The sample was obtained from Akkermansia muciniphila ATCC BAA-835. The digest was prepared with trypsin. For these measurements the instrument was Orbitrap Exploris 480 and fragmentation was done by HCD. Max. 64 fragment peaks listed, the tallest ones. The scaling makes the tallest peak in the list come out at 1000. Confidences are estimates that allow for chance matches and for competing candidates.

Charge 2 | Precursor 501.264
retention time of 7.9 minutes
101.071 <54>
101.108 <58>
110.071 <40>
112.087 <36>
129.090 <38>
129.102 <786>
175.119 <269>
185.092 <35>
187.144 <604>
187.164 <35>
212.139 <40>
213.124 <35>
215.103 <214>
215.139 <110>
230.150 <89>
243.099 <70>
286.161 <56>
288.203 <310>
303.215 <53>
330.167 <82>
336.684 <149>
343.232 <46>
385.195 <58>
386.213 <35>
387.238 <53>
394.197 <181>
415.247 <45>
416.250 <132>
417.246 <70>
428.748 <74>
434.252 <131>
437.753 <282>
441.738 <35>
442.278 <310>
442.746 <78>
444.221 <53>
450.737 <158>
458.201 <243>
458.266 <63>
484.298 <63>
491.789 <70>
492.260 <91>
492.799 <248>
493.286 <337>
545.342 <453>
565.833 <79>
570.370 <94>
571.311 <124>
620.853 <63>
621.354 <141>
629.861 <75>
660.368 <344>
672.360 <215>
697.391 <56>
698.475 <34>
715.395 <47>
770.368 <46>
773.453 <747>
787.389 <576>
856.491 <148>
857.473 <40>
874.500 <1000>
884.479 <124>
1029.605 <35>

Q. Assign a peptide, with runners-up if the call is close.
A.
1. TLDTHMKR: 0.99

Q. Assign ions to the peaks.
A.
y_1: 175.119
y_2: 303.215
y_3: 434.252
y_4: 571.311
y_4++: 286.161
y_5: 672.360
y_5++: 336.684
y_6: 787.389
y_6++: 394.197
y_7++: 450.737
b_2: 215.139
b_3: 330.167
y_6-NH3: 770.368
y_6-H2O++: 385.195
y_7-H2O++: 441.738
a_2: 187.144
prec-H2O++: 492.260
imm(K): 101.108
imm(H): 110.071
imm(R-NH3): 112.087
Probably mixed in: KTLDKEIR (2+), giving b_2 230.150, y_2 288.203, b_3 343.232, y_3 417.246, y_4 545.342, y_5 660.368, b_6 715.395, y_6 773.453, y_7 874.500